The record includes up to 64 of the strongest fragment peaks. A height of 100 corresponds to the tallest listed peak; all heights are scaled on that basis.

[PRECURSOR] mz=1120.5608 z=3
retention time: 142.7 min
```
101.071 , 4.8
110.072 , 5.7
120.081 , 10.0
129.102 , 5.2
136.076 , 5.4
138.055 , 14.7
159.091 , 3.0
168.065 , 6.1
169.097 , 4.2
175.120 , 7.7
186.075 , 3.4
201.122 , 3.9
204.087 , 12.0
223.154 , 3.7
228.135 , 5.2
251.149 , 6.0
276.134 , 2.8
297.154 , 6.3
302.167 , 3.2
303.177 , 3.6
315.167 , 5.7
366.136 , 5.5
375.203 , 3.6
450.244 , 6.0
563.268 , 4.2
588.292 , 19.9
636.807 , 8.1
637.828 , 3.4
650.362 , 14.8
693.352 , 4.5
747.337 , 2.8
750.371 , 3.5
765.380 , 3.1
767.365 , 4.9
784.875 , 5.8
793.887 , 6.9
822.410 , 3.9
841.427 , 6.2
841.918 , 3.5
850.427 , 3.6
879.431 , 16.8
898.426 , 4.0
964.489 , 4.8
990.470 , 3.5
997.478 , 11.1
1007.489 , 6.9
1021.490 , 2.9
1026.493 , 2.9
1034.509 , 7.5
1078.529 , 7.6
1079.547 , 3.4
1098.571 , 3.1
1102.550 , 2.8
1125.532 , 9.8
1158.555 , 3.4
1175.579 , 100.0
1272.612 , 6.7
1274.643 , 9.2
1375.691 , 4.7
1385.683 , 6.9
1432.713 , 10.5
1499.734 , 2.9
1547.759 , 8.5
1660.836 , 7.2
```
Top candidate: HIKDASDMVQFINSILDGTVPAQGGDSIFQR
Confidence: 99%
Mods: none
Formula: C146H231N41O48S
Precursor error: -0.3 ppm
Share of listed intensity explained: 83%
Backbone bonds with an ion: 23 of 30
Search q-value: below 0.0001
From protein: Protein disulfide-isomerase TMX3 (Tmx3, Q8BXZ1)
Protein positions: 328-358
Taxon: Mus musculus
Residues whose order the peaks leave open: H1-I2, K3-D7, M8-V9, S27-I28
Marked peaks: 101.071 imm. Q | 110.072 imm. H | 120.081 imm. F | 169.097 internal-PA | 175.120 y1 | 201.122 internal-SI | 223.154 a2 | 228.135 internal-VQ | 251.149 b2 | 276.134 internal-QF | 297.154 internal-PAQ | 303.177 y2 | 315.167 internal-KDA | 375.203 internal-VQF | 450.244 y3 | 563.268 b10^2+ | 588.292 y11^2+ | 636.807 b11^2+ | 637.828 y12^2+ | 650.362 y5 | 693.352 b12^2+ | 750.371 b13^2+ | 765.380 y6 | 767.365 b7 | 784.875 b14-H2O^2+ | 793.887 b14^2+ | 822.410 y7 | 841.427 b15-H2O^2+ | 841.918 b15-NH3^2+ | 850.427 b15^2+ | 879.431 y8 | 964.489 b17^2+ | 990.470 y9-NH3 | 997.478 b9 | 1007.489 y9 | 1034.509 b19-H2O^2+ | 1078.529 y10 | 1125.532 b10 | 1158.555 y11-NH3 | 1175.579 y11 | 1272.612 b11 | 1274.643 y12 | 1375.691 y13 | 1385.683 b12 | 1432.713 y14 | 1499.734 b13 | 1547.759 y15 | 1660.836 y16

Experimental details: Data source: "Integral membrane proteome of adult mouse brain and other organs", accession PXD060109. Taxonomy: Mus musculus. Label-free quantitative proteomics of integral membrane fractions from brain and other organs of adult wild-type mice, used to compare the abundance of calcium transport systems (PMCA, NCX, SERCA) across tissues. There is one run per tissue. Sample conditions: genotype: wild type; material: lung; extract: integral membrane fraction (carbonate-extracted); time: adult. Proteins were subjected to digestion with trypsin.